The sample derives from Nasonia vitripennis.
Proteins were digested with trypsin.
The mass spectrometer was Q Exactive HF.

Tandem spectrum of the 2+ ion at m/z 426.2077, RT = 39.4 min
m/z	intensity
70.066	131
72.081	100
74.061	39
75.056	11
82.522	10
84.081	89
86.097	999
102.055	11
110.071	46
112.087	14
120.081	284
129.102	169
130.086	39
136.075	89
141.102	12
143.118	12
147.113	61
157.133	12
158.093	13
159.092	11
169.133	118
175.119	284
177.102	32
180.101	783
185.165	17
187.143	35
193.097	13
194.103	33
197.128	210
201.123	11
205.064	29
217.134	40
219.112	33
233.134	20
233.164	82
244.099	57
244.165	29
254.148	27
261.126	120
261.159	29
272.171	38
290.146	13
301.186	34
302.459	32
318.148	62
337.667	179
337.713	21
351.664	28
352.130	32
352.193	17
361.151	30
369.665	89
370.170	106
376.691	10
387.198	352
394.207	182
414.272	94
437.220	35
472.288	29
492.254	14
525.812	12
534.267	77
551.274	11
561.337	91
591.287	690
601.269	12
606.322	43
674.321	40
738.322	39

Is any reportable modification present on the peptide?
Yes - oxidation on M2.

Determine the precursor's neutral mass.
850.401 Da. Working: subtract the proton mass 1.00728 from the m/z, then multiply by 2.

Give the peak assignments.
y1	175.119
y2	290.146
y3	387.198
y4	534.267
y5	591.287
y6	738.322
y6++	369.665
b2	261.126
b3	318.148
y1-NH3	158.093
y3-NH3	370.170
y6-CH4SO	674.321
y6-CH4SO++	337.667
y6-NH3++	361.151
b2-CH4SO	197.128
b3-CH4SO	254.148
a2	233.134
precursor-CH4SO++	394.207
internal M[Oxidation]G	205.064
internal M[Oxidation]GF	352.130
imm. P	70.066
imm. L/I	86.097
imm. R-NH3	112.087
imm. F	120.081

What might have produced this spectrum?
  LM[Oxidation]GFPDR	near certain

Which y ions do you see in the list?
y1, y2, y3, y4, y5 and y6.

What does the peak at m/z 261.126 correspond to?
That's b2 at m/z 261.126, in other words the first 2 residues (LM), charge 1+.

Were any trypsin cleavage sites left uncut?
None.